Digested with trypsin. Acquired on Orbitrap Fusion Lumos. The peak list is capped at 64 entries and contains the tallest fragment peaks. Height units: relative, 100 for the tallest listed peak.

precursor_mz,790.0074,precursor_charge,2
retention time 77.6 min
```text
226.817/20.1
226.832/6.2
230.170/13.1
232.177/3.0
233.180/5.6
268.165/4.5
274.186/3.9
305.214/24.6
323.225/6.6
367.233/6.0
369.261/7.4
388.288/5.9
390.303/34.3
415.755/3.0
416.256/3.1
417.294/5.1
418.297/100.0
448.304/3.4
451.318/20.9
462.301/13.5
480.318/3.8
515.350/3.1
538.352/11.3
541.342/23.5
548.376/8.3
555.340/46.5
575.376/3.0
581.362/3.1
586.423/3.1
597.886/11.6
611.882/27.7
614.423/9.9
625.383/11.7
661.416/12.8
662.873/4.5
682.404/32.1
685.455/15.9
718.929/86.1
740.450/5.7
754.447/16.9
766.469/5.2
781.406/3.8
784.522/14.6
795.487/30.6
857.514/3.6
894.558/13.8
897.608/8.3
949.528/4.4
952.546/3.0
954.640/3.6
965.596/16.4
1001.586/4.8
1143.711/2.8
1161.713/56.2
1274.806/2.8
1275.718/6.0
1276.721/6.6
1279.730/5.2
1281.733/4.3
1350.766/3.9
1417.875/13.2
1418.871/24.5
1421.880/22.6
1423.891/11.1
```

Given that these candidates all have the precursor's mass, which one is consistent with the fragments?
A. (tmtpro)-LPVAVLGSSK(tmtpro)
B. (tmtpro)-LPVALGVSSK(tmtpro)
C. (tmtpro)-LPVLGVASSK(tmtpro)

It's A: (tmtpro)-LPVAVLGSSK(tmtpro).

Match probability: 0.99
Peak annotations:
mz,ion
268.165,int(PVA)
305.214,cleaved tag
367.233,int(PVAV)
390.303,a1
418.297,b1
451.318,y1
480.318,int(PVAVL)
515.350,b2
538.352,y2
581.362,y9++
586.423,a3
614.423,b3
625.383,y3
682.404,y4
685.455,b4
784.522,b5
795.487,y5
894.558,y6
897.608,b6
965.596,y7
1143.711,y9-H2O
1161.713,y9